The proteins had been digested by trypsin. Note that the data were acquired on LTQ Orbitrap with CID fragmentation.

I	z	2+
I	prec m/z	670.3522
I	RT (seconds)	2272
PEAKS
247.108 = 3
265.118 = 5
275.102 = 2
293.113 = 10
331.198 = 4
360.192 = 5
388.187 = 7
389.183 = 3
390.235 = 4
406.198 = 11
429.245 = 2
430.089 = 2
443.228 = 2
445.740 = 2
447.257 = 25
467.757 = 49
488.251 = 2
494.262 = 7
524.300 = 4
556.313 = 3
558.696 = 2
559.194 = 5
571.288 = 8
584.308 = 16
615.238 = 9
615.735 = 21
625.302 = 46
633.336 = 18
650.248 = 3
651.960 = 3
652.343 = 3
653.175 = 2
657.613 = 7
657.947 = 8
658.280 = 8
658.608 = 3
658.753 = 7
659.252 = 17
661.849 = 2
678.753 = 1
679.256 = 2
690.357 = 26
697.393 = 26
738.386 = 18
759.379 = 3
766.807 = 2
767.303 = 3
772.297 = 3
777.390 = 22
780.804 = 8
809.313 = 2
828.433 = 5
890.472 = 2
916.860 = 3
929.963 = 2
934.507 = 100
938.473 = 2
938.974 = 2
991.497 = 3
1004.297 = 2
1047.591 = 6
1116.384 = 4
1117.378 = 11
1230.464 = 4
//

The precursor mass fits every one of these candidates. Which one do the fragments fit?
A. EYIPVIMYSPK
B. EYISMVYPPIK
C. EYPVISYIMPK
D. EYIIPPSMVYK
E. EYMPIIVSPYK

A. Matching the b and y ions to the spectrum gives 10 for A, 6 for B, 4 for C, 6 for D and 4 for E.

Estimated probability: 0.99
Peaks accounted for: y3 (331.198); y4 (494.262); y5 (625.302); y6 (738.386); y8 (934.507); y8++ (467.757); y9 (1047.591); y9++ (524.300); b2 (293.113); b3 (406.198); b2-H2O (275.102); b3-H2O (388.187); b5-H2O (584.308); b6-H2O (697.393); b7-H2O (828.433); b8-H2O (991.497); a2 (265.118)